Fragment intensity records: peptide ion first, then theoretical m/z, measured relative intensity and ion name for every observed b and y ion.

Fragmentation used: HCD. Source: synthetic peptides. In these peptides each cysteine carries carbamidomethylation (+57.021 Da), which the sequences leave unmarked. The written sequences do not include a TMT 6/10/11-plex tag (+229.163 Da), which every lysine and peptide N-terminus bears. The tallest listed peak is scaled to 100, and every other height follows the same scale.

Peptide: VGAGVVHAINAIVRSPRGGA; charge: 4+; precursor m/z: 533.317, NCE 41
329.239 12.00% = b1
350.696 4.00% = y7++
360.199 7.00% = y4
386.260 5.00% = b2
400.230 3.00% = y8++
425.261 34.01% = b7++
456.772 6.00% = y9++
457.297 9.00% = b3
460.779 14.00% = b8++
473.604 18.01% = y14+++
492.291 12.00% = y10++
514.319 75.98% = b4
517.321 5.00% = b9++
544.284 4.00% = y6
549.312 49.00% = y11++
574.343 10.00% = b10++
605.854 72.02% = y12++
609.861 10.00% = b11++
613.387 93.99% = b5
641.373 100.00% = y13++
700.385 5.00% = y7
709.902 30.00% = y14++
712.456 79.00% = b6
759.437 4.00% = y15++
799.453 6.00% = y8
912.537 2.00% = y9

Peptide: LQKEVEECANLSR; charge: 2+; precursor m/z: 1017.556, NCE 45
175.119 93.02% = y1
262.151 26.00% = y2
343.254 100.00% = b1
375.235 15.00% = y3
471.313 81.01% = b2
489.278 11.00% = y4
560.315 22.00% = y5
593.366 37.01% = b6++
657.887 26.00% = b7++
720.346 49.00% = y6
737.902 21.00% = b8++
828.571 18.99% = b3
849.388 35.01% = y7
957.613 31.01% = b4
978.431 12.00% = y8
1056.682 12.00% = b5
1077.499 28.00% = y9
1185.724 9.00% = b6
1206.542 12.00% = y10

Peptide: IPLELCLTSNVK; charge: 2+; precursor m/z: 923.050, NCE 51
343.254 100.00% = b1
376.276 54.00% = y1
440.307 14.00% = b2
475.344 16.00% = y2
553.391 11.00% = b3
589.387 8.00% = y3
676.419 8.00% = y4
682.434 20.00% = b4
777.467 4.00% = y5
795.518 4.00% = b5
890.551 1.00% = y6
955.548 1.00% = b6

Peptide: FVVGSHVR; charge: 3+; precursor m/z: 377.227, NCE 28
175.119 9.00% = y1
206.127 20.00% = y3++
249.643 12.00% = y4++
274.187 17.00% = y2
278.154 13.00% = y5++
327.688 5.00% = y6++
411.246 20.00% = y3
428.748 2.00% = b6++
476.307 100.00% = b2
498.278 18.01% = y4
555.300 77.00% = y5
575.375 11.00% = b3
632.397 14.00% = b4
654.368 10.00% = y6
719.429 7.00% = b5
753.437 1.00% = y7

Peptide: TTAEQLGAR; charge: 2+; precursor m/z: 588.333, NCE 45
175.119 5.00% = y1
246.156 2.00% = y2
303.178 17.00% = y3
331.218 29.00% = b1
416.262 13.00% = y4
432.266 31.01% = b2
503.303 75.00% = b3
544.320 40.99% = y5
632.345 100.00% = b4
673.363 8.00% = y6
744.400 15.00% = y7
760.404 64.01% = b5
845.448 16.00% = y8
873.488 7.00% = b6

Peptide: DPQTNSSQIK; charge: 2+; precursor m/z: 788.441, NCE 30
345.197 100.00% = b1
376.276 33.01% = y1
489.360 9.00% = y2
570.308 8.00% = b3
616.346 32.01% = y9++
617.418 6.00% = y3
671.356 6.00% = b4
704.450 7.00% = y4
785.399 8.00% = b5
791.482 9.00% = y5
872.431 4.00% = b6
905.525 9.00% = y6
959.463 4.00% = b7
1006.573 12.00% = y7
1087.522 10.00% = b8
1200.606 11.00% = b9
1231.684 62.99% = y9

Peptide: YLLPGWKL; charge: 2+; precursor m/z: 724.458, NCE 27
393.234 26.00% = b1
415.260 3.00% = y5++
471.802 1.00% = y6++
489.360 7.00% = y2
506.318 37.01% = b2
619.402 100.00% = b3
658.910 31.01% = b7++
675.439 3.00% = y3
716.454 3.00% = b4
732.461 5.00% = y4
773.476 2.00% = b5
829.513 91.99% = y5
942.597 16.00% = y6
959.555 2.00% = b6
1055.682 12.00% = y7

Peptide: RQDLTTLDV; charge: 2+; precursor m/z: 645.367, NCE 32
118.086 3.00% = y1
233.113 11.00% = y2
346.197 2.00% = y3
371.724 4.00% = b4++
386.271 2.00% = b1
422.248 6.00% = b5++
447.245 1.00% = y4
472.772 21.00% = b6++
529.314 18.99% = b7++
586.827 100.00% = b8++
629.357 9.00% = b3
661.377 1.00% = y6
742.441 2.00% = b4
843.489 2.00% = b5
944.536 4.00% = b6
1057.620 2.00% = b7
1172.647 2.00% = b8

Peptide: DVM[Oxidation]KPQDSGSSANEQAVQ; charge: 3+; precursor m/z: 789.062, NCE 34
147.076 100.00% = y1
246.145 30.00% = y2
345.197 25.00% = b1
444.266 5.00% = b2
474.783 49.00% = b4++
587.339 25.00% = b6++
644.852 50.00% = b7++
688.368 22.00% = b8++
716.879 32.01% = b9++
760.395 31.01% = b10++
803.911 46.00% = b11++
839.430 52.00% = b12++
896.451 50.98% = b13++
948.559 7.00% = b4
960.972 43.99% = b14++
961.460 37.01% = y16++
1010.994 11.00% = y17++
1025.002 29.00% = b15++
1060.520 22.00% = b16++

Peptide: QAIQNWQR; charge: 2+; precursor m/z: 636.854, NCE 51
175.119 62.99% = y1
303.178 7.00% = y2
358.229 87.99% = b1
429.266 100.00% = b2
489.257 7.00% = y3
542.350 39.99% = b3
603.300 2.00% = y4
670.409 18.01% = b4
784.451 7.00% = b5
915.480 2.00% = y7

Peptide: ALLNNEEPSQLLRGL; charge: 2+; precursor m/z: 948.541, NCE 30
301.207 29.00% = b1
345.224 4.00% = y3
414.291 35.01% = b2
458.309 5.00% = y4
527.375 25.00% = b3
571.393 7.00% = y5
641.418 14.00% = b4
699.451 3.00% = y6
755.461 11.00% = b5
798.441 2.00% = y14++
854.483 39.99% = b13++
882.994 11.00% = b14++
883.536 100.00% = y8
884.504 45.00% = b6
1012.579 24.00% = y9
1013.547 95.02% = b7
1141.621 9.00% = y10
1197.631 3.00% = b9
1255.664 11.00% = y11
1325.690 8.00% = b10
1369.707 28.00% = y12
1438.774 5.00% = b11
1482.791 18.99% = y13
1551.858 4.00% = b12
1595.875 14.00% = y14

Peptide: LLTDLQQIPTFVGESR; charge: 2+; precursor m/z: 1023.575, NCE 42
175.119 29.00% = y1
262.151 54.98% = y2
343.254 100.00% = b1
391.194 3.00% = y3
448.215 11.00% = y4
456.338 32.01% = b2
547.283 6.00% = y5
557.386 10.00% = b3
672.413 54.98% = b4
694.352 4.00% = y6
785.497 12.00% = b5
795.400 2.00% = y7
892.452 18.01% = y8
913.556 13.00% = b6
1005.536 4.00% = y9
1041.614 10.00% = b7
1133.595 2.00% = y10
1154.698 2.00% = b8
1261.654 2.00% = y11
1374.738 5.00% = y12

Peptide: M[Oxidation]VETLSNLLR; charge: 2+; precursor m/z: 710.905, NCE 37
175.119 100.00% = y1
288.203 8.00% = y2
377.206 20.00% = b1
401.287 8.00% = y3
476.274 5.00% = b2
515.330 9.00% = y4
602.362 12.00% = y5
605.317 7.00% = b3
706.364 14.00% = b4
715.446 28.00% = y6
816.494 37.99% = y7
819.448 9.00% = b5
906.480 6.00% = b6
945.536 43.99% = y8
1020.523 15.00% = b7
1044.605 49.00% = y9
1133.607 4.00% = b8

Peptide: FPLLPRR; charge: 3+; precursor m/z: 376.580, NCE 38
175.119 43.99% = y1
214.640 6.00% = y3++
271.182 5.00% = y4++
327.724 2.00% = y5++
377.239 100.00% = b1
428.273 14.00% = y3
474.291 12.00% = b2
541.357 3.00% = y4
587.375 20.00% = b3
654.441 2.00% = y5
700.460 2.00% = b4
751.494 3.00% = y6